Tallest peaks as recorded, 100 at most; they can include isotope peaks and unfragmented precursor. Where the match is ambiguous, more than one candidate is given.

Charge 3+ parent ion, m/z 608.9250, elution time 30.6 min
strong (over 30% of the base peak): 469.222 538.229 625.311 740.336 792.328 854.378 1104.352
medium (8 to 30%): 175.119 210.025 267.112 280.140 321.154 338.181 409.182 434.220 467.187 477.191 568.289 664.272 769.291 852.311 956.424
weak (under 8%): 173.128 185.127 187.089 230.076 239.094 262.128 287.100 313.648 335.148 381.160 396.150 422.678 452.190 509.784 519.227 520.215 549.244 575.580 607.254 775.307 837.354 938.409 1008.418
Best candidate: AAHEEAC(+57.02)TTNDGVMYR (prob. 99%)
Mass error: -1.9 ppm
Share of listed intensity explained: 66%
Bond coverage: 11 of 15
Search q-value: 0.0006
Observed mass: 1823.753 Da
Specificity: one end was not made by the enzyme
Stretches of unproven order: A1-H3, A6-C7
Ion assignments: 175.119 -> y1, 338.181 -> y2, 469.222 -> y3, 568.289 -> y4, 625.311 -> y5, 740.336 -> y6, 854.378 -> y7, 280.140 -> b3, 409.182 -> b4, 538.229 -> b5, 769.291 -> b7, 321.154 -> y2-NH3, 452.190 -> y3-NH3, 837.354 -> y7-NH3, 938.409 -> y8-NH3, 262.128 -> b3-H2O, 520.215 -> b5-H2O, 477.191 -> b9-H2O++, 230.076 -> ND internal, 287.100 -> NDG internal, 396.150 -> HEE internal, 467.187 -> AHEE internal

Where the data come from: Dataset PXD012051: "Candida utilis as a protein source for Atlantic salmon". The sample under study is from Salmo salar. Conditions of this sample: material: blood plasma. The proteins underwent trypsin digestion. MS used: Q Exactive.